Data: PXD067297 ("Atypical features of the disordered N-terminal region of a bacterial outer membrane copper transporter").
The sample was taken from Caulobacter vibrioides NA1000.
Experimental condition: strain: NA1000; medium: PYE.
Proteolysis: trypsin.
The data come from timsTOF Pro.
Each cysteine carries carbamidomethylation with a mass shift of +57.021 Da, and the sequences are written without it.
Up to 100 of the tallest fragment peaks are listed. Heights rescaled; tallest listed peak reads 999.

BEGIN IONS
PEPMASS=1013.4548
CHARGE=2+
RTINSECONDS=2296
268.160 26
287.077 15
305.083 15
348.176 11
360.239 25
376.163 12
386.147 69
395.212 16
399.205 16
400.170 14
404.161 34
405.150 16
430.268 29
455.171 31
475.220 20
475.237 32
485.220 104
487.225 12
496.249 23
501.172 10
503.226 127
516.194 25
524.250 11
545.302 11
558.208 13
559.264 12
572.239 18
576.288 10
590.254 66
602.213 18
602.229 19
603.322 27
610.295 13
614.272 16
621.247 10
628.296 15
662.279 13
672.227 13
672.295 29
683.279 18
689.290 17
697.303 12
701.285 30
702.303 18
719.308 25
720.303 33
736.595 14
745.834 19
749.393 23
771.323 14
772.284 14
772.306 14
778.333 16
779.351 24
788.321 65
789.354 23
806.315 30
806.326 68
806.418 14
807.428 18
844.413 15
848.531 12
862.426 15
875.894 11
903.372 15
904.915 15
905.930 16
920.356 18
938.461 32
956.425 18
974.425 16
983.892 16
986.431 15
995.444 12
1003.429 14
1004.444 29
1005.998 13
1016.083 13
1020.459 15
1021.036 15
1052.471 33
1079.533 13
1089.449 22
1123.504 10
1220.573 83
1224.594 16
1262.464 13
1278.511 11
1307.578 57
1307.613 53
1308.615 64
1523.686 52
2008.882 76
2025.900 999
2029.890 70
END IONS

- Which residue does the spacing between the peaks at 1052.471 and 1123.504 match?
  With a residue mass of 71.037, alanine (A) matches the gap of 71.033.

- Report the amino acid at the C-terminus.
  Residue: arginine (R).

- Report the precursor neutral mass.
  Mass (neutral) 2024.895 Da, computed as (m/z − 1.00728) × 2.

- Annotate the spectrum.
  545.302 -> y5, 749.393 -> y7 +FG, 806.418 -> y8 +G, 1052.471 -> y10 +DM, 1123.504 -> y11 +A, 1220.573 -> y12 +P, 1307.613 -> y13 +S, 1523.686 -> y15 +SE, 904.915 -> y18^2 +SVV, 404.161 -> b4, 503.226 -> b5 +V, 590.254 -> b6 +S, 719.308 -> b7 +E, 806.326 -> b8 +S, 903.372 -> b9 +P, 974.425 -> b10 +A, 1089.449 -> b11 +D, 287.077 -> b3-H2O, 386.147 -> b4-H2O, 485.220 -> b5-H2O, 572.239 -> b6-H2O, 701.285 -> b7-H2O, 788.321 -> b8-H2O, 956.425 -> b10-H2O, 376.163 -> a4, 778.333 -> a8, 1004.444 -> precursor-H2O^2, 2025.900 -> precursor, 1308.615 -> y13 isotope

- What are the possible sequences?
  GCSVVSESPADMGFGDAAIR
Confidence: confident
Also possible: -

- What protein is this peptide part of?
  TonB1 protein (tonB1, A0A0H3C912), residues 192 to 211.

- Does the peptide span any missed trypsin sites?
  No missed sites.

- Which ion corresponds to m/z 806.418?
  Identity of m/z 806.418: y8 - the last 8 residues (GFGDAAIR), charge 1+.